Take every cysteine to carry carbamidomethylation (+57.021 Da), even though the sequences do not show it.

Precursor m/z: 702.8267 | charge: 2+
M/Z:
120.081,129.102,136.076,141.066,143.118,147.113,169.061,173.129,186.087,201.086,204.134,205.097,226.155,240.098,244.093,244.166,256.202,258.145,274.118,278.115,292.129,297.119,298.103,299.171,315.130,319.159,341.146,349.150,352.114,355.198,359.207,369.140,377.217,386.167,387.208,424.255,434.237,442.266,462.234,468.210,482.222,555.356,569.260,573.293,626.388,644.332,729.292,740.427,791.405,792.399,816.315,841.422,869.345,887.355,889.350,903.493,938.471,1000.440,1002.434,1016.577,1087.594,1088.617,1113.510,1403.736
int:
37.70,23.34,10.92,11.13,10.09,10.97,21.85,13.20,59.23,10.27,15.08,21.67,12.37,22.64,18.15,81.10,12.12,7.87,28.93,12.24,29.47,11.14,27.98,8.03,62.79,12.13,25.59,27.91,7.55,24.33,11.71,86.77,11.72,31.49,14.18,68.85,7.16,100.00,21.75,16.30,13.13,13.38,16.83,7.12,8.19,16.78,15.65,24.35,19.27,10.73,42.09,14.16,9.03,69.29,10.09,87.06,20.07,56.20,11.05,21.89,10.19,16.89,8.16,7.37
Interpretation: FGSILASCSYDGK (very strong, 99%)
PTMs: only the fixed ones | Molecular formula: C61H93N15O21S | Intensity explained: 28% | Bond coverage: 11 of 12 | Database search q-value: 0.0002 | Protein match: Protein transport protein SEC13 (SEC13, Q5AEF2) | Protein positions: 67-79 | Observed mass: 1403.639 Da | Order taken from the database: F1-G2
Identified fragments: 887.355 is y8, 1000.440 is y9, 816.315 is y7, 120.081 is F immonium, 292.129 is b3, 274.118 is b3-H2O, 129.102 is y1-H2O, 205.097 is b2, 569.260 is y5, 729.292 is y6, 204.134 is y2, 387.208 is b4-H2O, 482.222 is y4, 319.159 is y3, 147.113 is y1, 136.076 is Y immonium, 869.345 is y8-H2O, 1113.510 is y10, 258.145 is int. GSI
Probably mixed in: ANEAIYNAIPTPK/2 at m/z 701.37, with 186.087 is b2, 244.166 is y2, 315.130 is b3, 386.167 is b4, 442.266 is y4, 626.388 is y6, 740.427 is y7, 903.493 is y8, 1016.577 is y9

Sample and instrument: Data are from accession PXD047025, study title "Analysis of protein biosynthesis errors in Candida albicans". The analysed material came from Candida albicans. The sample: strain: T0; genotype: wild type; material: cells; medium: YPD; time: exponential phase (OD 1.0-1.5). Proteolysis: trypsin. Recorded on Q Exactive.